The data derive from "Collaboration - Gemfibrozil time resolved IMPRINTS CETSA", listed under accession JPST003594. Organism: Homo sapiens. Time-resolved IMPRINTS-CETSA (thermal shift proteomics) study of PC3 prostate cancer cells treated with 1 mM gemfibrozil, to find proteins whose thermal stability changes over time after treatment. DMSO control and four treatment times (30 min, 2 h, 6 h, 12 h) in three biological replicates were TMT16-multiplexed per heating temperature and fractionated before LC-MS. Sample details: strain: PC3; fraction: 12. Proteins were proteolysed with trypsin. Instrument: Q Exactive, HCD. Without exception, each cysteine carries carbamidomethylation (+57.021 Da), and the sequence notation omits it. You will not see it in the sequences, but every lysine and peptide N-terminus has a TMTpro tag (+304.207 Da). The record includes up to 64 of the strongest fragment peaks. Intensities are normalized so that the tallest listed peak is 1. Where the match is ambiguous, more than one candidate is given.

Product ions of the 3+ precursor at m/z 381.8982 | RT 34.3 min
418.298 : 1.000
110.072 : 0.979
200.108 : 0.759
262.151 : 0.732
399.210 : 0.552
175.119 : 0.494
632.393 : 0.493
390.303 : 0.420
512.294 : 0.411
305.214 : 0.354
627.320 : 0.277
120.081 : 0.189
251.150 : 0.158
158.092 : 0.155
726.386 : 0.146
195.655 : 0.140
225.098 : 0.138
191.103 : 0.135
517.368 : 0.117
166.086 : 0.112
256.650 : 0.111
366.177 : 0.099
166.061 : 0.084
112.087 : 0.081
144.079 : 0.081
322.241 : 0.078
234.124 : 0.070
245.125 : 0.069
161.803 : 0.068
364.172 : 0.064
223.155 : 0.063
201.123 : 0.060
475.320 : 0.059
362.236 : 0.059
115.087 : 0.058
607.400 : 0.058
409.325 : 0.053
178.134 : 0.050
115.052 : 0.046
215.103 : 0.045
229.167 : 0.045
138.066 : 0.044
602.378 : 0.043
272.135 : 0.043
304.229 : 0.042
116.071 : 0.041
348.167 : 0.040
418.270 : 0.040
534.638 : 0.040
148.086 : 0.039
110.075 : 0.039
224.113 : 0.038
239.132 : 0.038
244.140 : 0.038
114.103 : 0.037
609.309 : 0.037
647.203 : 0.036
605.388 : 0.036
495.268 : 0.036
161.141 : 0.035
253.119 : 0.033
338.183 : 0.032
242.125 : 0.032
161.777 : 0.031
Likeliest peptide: IVDLHSR
How sure: very strong
Other possibilities: none
Mods: only the fixed ones | Elemental formula: C44[13C]7H87N13[15N]2O14 | Calculated mass: 1142.6732 Da | Mass error: -0.4 ppm | Intensity explained: 79% | Cleavages seen: 6 of 6 | Protein: DNA replication licensing factor MCM6 (MCM6, Q14566) | Organism: Homo sapiens | Measured neutral mass: 1142.673 Da | Residues the ladder does not order: none
Matched peaks: 175.12 is y1 | 262.15 is y2 | 399.21 is y3 | 200.11 is y3 2+ | 512.29 is y4 | 256.65 is y4 2+ | 627.32 is y5 | 726.39 is y6 | 418.30 is b1 | 517.37 is b2 | 632.39 is b3 | 158.09 is y1-NH3 | 244.14 is y2-H2O | 245.13 is y2-NH3 | 191.10 is y3-H2O 2+ | 495.27 is y4-NH3 | 609.31 is y5-H2O | 390.30 is a1 | 215.10 is VD internal | 223.16 is LH-CO internal | 225.10 is HS internal | 251.15 is LH internal | 338.18 is LHS internal | 366.18 is DLH internal | 110.07 is imm. H | 112.09 is imm. R-NH3 | 305.21 is tag ion